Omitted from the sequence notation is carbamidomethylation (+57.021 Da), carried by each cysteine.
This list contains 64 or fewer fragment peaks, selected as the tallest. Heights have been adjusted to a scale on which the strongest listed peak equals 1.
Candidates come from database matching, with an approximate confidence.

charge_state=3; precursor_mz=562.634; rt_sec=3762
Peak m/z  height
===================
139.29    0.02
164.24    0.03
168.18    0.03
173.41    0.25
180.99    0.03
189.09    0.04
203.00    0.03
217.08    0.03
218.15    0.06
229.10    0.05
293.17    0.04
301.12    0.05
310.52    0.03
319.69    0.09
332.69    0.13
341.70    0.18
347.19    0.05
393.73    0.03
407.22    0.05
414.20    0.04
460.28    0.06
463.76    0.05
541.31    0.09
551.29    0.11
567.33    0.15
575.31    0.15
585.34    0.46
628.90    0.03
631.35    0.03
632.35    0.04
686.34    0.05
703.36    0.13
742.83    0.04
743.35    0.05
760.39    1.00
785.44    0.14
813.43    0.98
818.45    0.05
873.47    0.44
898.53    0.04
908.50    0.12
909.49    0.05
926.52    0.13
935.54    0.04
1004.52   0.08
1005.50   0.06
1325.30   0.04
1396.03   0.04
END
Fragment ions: y2 218.15 | int. PM 229.10 | b5^2 293.17 | int. GQD 301.12 | b6-H2O^2 332.69 | b6^2 341.70 | y3 347.19 | b7^2 407.22 | int. IGQD 414.20 | y4 460.28 | b8^2 463.76 | y10^2 551.29 | b5-H2O 567.33 | y5 575.31 | b5 585.34 | y6-NH3 686.34 | y6 703.36 | y7-NH3 743.35 | y7 760.39 | a7 785.44 | b7 813.43 | y8 873.47 | a8 898.53 | b8-H2O 908.50 | b8-NH3 909.49 | b8 926.52
Best candidate: VRDLTPMIGQDIEAK
Probability: 0.99
Calculated monoisotopic mass: 1684.8818 Da; Explained intensity: 81%; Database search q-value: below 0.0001; Protein match: 30S ribosomal protein S1 (rpsA, A0A0D8FSJ1); Residues: 165-179; Organism: Ferrimicrobium acidiphilum; Neutral mass: 1684.880 Da; Order taken from the database: V1-T5, A14-K15

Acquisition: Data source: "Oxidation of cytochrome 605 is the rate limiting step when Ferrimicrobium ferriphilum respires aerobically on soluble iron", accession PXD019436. Derived from Ferrimicrobium acidiphilum DSM 19497. Conditions of this sample: strain: DSM 19497; material: cells. Proteins were proteolysed with trypsin. The instrument in this experiment was Orbitrap Fusion; ions were fragmented by HCD.